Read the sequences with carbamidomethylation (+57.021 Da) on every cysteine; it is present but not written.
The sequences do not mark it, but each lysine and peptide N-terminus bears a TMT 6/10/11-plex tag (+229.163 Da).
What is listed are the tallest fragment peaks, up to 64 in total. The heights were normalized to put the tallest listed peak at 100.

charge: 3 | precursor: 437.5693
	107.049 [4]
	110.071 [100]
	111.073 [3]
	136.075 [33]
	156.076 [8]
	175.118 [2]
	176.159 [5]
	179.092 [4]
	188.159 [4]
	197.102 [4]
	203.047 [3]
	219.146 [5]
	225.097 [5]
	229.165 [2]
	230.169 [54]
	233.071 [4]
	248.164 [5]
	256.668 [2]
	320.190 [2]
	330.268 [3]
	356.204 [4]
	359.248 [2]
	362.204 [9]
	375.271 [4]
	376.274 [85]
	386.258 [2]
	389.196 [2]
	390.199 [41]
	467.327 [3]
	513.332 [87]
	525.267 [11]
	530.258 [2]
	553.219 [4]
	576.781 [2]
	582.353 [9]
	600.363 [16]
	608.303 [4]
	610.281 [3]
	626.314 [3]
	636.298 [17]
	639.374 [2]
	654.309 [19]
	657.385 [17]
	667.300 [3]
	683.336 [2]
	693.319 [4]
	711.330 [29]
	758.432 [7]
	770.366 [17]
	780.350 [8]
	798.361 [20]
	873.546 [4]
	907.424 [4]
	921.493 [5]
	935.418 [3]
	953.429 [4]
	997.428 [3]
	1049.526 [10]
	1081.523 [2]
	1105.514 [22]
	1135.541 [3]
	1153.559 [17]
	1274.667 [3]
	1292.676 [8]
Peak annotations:
376.274	y1
513.332	y2
600.363	y3
657.385	y4
758.432	y5
921.493	y6
390.199	b1
654.309	b3
711.330	b4
798.361	b5
935.418	b6
359.248	y1-NH3
582.353	y3-H2O
639.374	y4-H2O
320.190	y4-H2O^2
636.298	b3-H2O
693.319	b4-H2O
780.350	b5-H2O
362.204	a1
525.267	a2
626.314	a3
683.336	a4
770.366	a5
907.424	a6
197.102	int SH-CO
225.097	int SH
110.071	imm H
136.075	imm Y
230.169	intact tag
111.073	imm H M+1
Match: CYTGSHK (very high, 99%)
Calculated monoisotopic mass: 1309.6855 Da; Precursor mass error: +0.5 ppm; Backbone bonds with an ion: 6 of 6; Source protein: Tubulin polymerization-promoting protein family member 3 (NEMVEDRAFT_v1g235494, A7SHU5); Protein positions: 126-132; Residues whose order the peaks leave open: none

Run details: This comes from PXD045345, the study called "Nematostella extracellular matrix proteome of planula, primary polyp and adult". Source organism: Nematostella vectensis. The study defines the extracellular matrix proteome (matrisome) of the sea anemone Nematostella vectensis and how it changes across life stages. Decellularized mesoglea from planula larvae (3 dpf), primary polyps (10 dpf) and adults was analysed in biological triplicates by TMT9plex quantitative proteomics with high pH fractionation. Recorded for this sample: material: decellularized mesoglea (extracellular matrix). Cleaved with trypsin. The peptides were measured on Q Exactive.